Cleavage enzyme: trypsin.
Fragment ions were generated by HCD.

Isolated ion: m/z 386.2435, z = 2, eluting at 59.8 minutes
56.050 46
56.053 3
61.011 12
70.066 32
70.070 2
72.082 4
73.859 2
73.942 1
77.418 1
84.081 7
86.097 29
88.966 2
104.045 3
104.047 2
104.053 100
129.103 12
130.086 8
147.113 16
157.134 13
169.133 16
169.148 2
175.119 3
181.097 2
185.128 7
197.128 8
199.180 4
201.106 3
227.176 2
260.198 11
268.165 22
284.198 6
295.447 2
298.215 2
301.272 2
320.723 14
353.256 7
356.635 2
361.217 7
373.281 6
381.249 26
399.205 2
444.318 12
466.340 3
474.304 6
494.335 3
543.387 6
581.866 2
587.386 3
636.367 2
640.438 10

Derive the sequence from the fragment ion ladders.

For precursor m/z 386.2435 and charge 2+: neutral mass 770.472 Da.

y ions, from the C-terminus, starting at water plus a proton (19.018):
y1 147.113: +128.095 = K
y2 260.198: +113.085 = L/I
y3 373.281: +113.083 = L/I
y4 444.318: +71.037 = A
y5 543.387: +99.069 = V
y6 640.438: +97.051 = P
Difference between MH+ and the last y ion: 131.04 = M

Record: peptide MPVALLK, matched; mass 770.472 Da, calculated. The mass differences alone cannot distinguish L from I.

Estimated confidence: 99%
Peak assignments: 70.066: imm P, 72.082: imm V, 84.081: imm K-NH3, 86.097: imm L/I, 104.053: imm M, 129.103: y1-H2O+, 130.086: y1-NH3+, 147.113: y1+, 157.134: internal-AL-CO, 169.133: internal-PV-CO, 185.128: internal-AL, 197.128: internal-PV, 199.180: internal-LL-CO, 201.106: a2+, 227.176: internal-LL, 260.198: y2+, 268.165: internal-PVA, 284.198: internal-VAL, 298.215: internal-ALL, 320.723: y6++, 373.281: y3+, 381.249: internal-PVAL, 399.205: b4+, 444.318: y4+, 494.335: internal-PVALL, 543.387: y5+, 640.438: y6+